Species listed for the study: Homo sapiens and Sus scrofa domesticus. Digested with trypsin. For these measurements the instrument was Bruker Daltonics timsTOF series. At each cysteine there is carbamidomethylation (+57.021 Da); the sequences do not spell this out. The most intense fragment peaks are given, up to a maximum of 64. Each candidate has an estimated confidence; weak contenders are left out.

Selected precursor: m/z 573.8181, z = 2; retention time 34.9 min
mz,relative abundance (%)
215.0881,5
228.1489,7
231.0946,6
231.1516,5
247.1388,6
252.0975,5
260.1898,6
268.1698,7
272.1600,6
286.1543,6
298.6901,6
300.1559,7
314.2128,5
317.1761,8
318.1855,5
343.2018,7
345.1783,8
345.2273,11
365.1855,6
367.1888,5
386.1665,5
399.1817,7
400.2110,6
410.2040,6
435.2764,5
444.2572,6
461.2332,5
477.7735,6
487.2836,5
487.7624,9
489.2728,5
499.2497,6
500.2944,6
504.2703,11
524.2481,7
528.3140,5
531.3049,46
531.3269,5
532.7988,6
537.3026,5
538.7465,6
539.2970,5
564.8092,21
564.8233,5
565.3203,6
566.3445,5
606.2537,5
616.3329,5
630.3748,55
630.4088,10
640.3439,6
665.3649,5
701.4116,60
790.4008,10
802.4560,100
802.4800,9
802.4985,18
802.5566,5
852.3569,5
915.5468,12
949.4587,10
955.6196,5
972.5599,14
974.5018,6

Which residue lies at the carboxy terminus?
R (arginine).

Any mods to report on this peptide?
Nope.

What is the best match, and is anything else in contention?
#1 SSGLTAVWVAR (0.99)

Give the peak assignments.
272.1600 [GLT internal], 286.1543 [VW internal], 343.2018 [GLTA internal], 345.1783 [b4], 345.2273 [y3], 499.2497 [b6-H2O], 531.3049 [y4], 564.8092 [precursor-H2O(2+)], 616.3329 [b7], 630.3748 [y5], 701.4116 [y6], 802.4560 [y7], 915.5468 [y8], 972.5599 [y9]

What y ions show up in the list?
y3, y4, y5, y6, y7, y8 and y9.

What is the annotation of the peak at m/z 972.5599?
The ion observed at m/z 972.5599 is y9. It represents the last 9 residues (GLTAVWVAR), charge 1+.

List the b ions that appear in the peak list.
b4 and b7.